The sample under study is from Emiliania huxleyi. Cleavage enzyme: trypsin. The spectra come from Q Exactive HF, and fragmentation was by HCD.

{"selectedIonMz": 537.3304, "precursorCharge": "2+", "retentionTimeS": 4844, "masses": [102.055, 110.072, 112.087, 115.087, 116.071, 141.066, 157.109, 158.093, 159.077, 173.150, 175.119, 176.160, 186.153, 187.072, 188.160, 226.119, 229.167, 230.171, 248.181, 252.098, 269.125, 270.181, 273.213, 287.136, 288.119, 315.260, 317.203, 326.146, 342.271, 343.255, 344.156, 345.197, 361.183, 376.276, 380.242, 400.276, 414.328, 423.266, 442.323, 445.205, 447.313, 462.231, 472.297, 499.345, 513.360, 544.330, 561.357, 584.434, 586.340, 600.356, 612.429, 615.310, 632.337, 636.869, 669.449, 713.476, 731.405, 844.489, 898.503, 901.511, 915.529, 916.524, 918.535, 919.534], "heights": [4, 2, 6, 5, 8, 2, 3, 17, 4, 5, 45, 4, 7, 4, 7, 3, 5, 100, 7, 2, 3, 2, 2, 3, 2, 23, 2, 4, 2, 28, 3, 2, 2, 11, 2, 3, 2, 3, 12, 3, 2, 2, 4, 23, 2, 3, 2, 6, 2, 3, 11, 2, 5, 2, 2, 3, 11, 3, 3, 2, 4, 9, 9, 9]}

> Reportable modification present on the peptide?
Yes, record a TMT 6/10/11-plex tag on the N-terminus.

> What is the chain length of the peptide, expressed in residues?
Peptide length = 8 residues.

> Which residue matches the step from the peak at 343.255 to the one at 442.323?
The difference is 99.068, which corresponds to valine (V), residue mass 99.068.

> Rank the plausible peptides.
(tmt)-IVGLTGER, 0.99

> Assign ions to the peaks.
cleaved tag at 230.17, y1 at 175.12, b1 at 343.26, a1 at 315.26, b3 at 499.35, y1-NH3 at 158.09, b2 at 442.32, y7 at 731.41, b4 at 612.43, a4 at 584.43, immonium R-NH3 at 112.09, y6 at 632.34, TG internal at 159.08, GE internal at 187.07, immonium E at 102.06, y4-NH3 at 445.21, b5 at 713.48, y3-NH3 at 344.16, y1-H2O at 157.11, y2-NH3 at 287.14, TGE internal at 288.12, TG-H2O internal at 141.07, y4 at 462.23, y3 at 361.18, y6-NH3 at 615.31, a2 at 414.33, VGL internal at 270.18

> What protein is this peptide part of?
Alanine--tRNA ligase (EHUX00137_LOCUS12510, A0A7S3S2L6), residues 898 to 905 (other genes whose proteins hold it: 2).

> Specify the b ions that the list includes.
b1, b2, b3, b4 and b5.

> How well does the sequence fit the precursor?
Theoretical m/z = 537.3295, thus error = +1.8 ppm.

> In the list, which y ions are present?
y1, y3, y4, y6 and y7.